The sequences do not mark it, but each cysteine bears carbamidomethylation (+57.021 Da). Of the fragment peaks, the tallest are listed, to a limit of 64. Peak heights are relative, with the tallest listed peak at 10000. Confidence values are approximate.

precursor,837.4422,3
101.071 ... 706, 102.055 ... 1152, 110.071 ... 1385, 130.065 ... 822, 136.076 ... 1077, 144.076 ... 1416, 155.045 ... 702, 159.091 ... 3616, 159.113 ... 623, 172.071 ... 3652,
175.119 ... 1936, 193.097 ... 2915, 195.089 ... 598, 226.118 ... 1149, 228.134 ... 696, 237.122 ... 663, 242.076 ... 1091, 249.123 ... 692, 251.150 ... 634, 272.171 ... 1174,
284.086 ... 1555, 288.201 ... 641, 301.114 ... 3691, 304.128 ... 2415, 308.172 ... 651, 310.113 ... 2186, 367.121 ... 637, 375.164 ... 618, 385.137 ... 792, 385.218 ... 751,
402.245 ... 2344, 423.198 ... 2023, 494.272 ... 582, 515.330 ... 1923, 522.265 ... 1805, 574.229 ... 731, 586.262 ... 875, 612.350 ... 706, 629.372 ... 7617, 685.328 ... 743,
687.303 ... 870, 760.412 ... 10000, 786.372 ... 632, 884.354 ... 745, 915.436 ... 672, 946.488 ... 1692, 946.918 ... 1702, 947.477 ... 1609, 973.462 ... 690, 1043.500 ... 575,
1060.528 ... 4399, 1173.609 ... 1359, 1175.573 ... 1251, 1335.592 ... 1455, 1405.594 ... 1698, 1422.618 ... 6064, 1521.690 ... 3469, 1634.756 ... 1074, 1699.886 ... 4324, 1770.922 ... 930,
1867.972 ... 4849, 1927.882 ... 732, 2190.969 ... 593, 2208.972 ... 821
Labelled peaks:
y1 +R 175.119
y2 +P 272.171
y9 1060.528
y10 +L 1173.609
y15 1699.886
y16 +A 1770.922
y17 +P 1867.972
y9-NH3 1043.500
a2 159.113
imm. Q 101.071
imm. E 102.055
Best match: SVQSAAVPAPTSQLLSSLEKDEPR, 0.90
Modified residues: none
Molecular formula: C107H180N30O39
Share of listed intensity explained: 20%
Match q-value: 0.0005
Measured neutral mass: 2509.305 Da
Stretches of unproven order: S1-V7, P10-L14, S16-E22

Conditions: Digestion protease: trypsin. Measurements were performed with Orbitrap Fusion Lumos as the instrument.